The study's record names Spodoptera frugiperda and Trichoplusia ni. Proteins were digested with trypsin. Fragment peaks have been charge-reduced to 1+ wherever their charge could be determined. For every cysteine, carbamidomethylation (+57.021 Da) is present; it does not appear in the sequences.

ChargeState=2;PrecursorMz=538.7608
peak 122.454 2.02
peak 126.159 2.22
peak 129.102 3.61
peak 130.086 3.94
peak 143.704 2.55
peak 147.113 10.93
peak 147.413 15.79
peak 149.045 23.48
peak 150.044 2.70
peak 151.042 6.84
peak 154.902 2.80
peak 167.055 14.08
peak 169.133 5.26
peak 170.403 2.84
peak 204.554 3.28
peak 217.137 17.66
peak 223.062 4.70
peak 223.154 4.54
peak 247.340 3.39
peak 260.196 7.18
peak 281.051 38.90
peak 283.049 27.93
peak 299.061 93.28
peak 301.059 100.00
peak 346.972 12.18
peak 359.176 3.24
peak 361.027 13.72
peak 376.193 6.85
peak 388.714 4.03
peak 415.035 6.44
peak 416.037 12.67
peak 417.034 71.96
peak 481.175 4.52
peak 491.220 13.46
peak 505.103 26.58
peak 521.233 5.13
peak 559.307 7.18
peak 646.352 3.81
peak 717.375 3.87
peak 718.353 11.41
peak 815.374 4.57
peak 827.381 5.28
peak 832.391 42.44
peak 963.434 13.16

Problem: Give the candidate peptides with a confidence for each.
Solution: IMNNIDSNR
How sure: 99%
Other candidates: none in contention

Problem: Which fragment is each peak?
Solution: y(3) at 376.193 | y(4) at 491.220 | y(6) at 718.353 | y(7) at 832.391 | y(8) at 963.434 | b(3) at 359.176 | y(7)-NH3 at 815.374 | a(2) at 217.137